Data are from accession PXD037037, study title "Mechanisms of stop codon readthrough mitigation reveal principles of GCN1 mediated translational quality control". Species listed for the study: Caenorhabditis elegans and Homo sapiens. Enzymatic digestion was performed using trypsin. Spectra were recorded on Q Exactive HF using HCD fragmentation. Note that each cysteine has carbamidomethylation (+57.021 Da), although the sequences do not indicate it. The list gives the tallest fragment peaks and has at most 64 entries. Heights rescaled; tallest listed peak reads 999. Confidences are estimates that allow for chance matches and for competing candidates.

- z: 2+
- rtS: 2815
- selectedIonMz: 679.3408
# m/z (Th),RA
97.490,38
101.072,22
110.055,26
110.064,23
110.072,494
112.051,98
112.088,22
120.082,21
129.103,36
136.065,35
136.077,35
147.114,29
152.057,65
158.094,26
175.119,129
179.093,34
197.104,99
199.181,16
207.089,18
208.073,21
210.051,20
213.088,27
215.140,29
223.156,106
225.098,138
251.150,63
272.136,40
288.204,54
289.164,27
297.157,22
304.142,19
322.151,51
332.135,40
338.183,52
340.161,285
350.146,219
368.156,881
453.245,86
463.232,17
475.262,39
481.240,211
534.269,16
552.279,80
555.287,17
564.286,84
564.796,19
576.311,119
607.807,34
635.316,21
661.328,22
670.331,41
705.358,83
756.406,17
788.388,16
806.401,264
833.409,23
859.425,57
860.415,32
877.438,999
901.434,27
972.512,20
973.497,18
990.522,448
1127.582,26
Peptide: [Acetyl]-TSHIATETSVNR
ID confidence: firm, 99%
Modifications: acetylation on the N-terminus
Error: +2.7 ppm
Matched intensity: 85%
Cleavages seen: 10 of 11
Neutral mass: 1356.667 Da
Peak identities: 175.119 (y1), 289.164 (y2), 475.262 (y4), 576.311 (y5), 705.358 (y6), 806.401 (y7), 877.438 (y8), 990.522 (y9), 1127.582 (y10), 607.807 (y11++), 368.156 (b3), 481.240 (b4), 552.279 (b5), 158.094 (y1-NH3), 272.136 (y2-NH3), 788.388 (y7-H2O), 859.425 (y8-H2O), 860.415 (y8-NH3), 972.512 (y9-H2O), 973.497 (y9-NH3), 555.287 (y10-H2O++), 213.088 (b2-H2O), 350.146 (b3-H2O), 463.232 (b4-H2O), 534.269 (b5-H2O), 635.316 (b6-H2O), 340.161 (a3), 453.245 (a4), 670.331 (prec-H2O++), 197.104 (int(SH-CO)), 207.089 (int(SH-H2O)), 223.156 (int(HI-CO)), 225.098 (int(SH)), 251.150 (int(HI)), 338.183 (int(SHI)), 110.072 (immonium H), 112.088 (immonium R-NH3)